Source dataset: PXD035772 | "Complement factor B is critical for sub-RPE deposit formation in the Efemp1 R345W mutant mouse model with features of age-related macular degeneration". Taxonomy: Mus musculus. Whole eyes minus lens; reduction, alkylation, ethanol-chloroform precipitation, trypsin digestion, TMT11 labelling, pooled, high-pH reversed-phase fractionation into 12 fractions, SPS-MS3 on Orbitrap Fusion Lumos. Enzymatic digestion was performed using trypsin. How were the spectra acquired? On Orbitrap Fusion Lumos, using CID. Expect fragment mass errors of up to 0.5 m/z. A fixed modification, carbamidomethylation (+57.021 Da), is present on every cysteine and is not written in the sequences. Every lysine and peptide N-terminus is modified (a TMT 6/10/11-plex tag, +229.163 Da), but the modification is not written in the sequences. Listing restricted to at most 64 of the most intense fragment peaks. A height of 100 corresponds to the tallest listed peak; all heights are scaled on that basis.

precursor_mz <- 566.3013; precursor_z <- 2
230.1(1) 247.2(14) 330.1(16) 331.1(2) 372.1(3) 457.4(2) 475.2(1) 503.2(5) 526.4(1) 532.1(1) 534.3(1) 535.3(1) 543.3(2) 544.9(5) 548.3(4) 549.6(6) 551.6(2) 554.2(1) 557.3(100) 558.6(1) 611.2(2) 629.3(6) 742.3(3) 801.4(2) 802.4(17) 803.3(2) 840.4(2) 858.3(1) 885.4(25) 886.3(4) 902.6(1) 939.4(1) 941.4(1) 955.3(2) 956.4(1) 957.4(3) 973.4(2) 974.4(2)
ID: GSEGP(ox)QGVR (65%); else something else (35%)
Neutral mass: 1130.588 Da
Labelled peaks: 503.2 b3 | 557.3 p-H2O²⁺ | 629.3 y6 | 801.4 b6 | 957.4 b8